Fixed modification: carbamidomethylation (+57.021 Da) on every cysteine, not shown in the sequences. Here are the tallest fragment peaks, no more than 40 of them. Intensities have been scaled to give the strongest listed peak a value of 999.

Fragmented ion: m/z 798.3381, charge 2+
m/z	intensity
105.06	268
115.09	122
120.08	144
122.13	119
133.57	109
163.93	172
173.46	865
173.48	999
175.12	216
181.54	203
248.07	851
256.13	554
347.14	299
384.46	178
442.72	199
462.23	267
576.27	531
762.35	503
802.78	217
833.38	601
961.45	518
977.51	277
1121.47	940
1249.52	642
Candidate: SCVQCQAWNTGER
Match confidence: 99%
PTMs: only the fixed ones
Molecular formula: C63H98N22O23S2
Calculated monoisotopic mass: 1594.6617 Da
Precursor error: -0.0 ppm
Explained intensity: 50%
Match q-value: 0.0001
Order not shown by the fragments: S1-C2, C5-Q6, T10-E12
Peaks accounted for:
105.06	268	unassigned
115.09	122	unassigned
120.08	144	unassigned
122.13	119	unassigned
133.57	109	unassigned
163.93	172	unassigned
173.46	865	unassigned
173.48	999	unassigned
175.12	216	y1
181.54	203	unassigned
248.07	851	b2
256.13	554	unassigned
347.14	299	b3
384.46	178	unassigned
442.72	199	unassigned
462.23	267	y4
576.27	531	y5
762.35	503	y6
802.78	217	unassigned
833.38	601	y7
961.45	518	unassigned
977.51	277	unassigned
1121.47	940	y9
1249.52	642	y10

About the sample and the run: The sample was sourced from Labeo rohita. Sample conditions: material: intestine tissue; treatment: vehicle (PBS injection); time: 48 hours post infection. The enzyme used for digestion was trypsin. Instrument: Orbitrap Fusion, HCD.